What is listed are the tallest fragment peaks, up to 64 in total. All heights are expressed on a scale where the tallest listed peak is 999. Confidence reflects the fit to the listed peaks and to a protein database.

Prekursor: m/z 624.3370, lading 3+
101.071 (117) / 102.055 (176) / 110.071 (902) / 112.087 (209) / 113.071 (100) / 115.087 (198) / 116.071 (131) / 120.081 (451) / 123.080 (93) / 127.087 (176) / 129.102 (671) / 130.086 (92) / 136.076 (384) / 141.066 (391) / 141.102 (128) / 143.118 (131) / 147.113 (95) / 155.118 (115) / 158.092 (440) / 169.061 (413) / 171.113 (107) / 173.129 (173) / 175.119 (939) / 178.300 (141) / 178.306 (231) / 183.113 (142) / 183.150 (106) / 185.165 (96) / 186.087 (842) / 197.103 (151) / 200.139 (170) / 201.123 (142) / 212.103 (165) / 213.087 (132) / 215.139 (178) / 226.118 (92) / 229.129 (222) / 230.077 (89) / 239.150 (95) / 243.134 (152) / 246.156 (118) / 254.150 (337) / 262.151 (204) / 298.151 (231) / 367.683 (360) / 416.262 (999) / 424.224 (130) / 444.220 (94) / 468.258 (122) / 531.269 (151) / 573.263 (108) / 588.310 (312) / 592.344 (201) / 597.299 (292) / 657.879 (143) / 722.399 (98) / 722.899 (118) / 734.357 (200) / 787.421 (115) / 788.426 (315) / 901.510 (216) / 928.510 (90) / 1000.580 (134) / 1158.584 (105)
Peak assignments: {"175.119": "y1 +R", "246.156": "y2 +A", "416.262": "y4 +GI", "588.310": "y6 +GD", "788.426": "y8 +SI", "901.510": "y9 +L", "1000.580": "y10 +V", "657.879": "y13++ +TGR", "722.399": "y14++ +E", "186.087": "b2 +AN", "229.129": "y2-NH3", "169.061": "b2-NH3", "158.092": "a2", "230.077": "int. GDG", "444.220": "int. ETGR", "102.055": "Imm-E", "112.087": "Imm-R-NH3", "722.899": "y14++ iso1"}
Peptide matches:
* ANLEETGRVLSIGDGIAR (99%)
Mods: none
Formula: C78H135N25O28
Calculated mass: 1869.9908 Da
Error: -0.9 ppm
Intensity explained: 39%
Measured neutral mass: 1869.989 Da
Order taken from the database: A1-N2, L3-E4, T6-R8, S11-I12, G13-D14, G15-I16

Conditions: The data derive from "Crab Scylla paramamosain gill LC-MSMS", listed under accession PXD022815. In terms of species, the sample is from Scylla paramamosain. Label-free proteomics of mud crab gills to study responses to low (5 ppt) and high (33 ppt) salinity compared with 25 ppt control, after 6 hours and 10 days of exposure. Three individuals per group were sampled. Proteolysis: trypsin. Fragmentation: HCD; instrument: Orbitrap Fusion Lumos.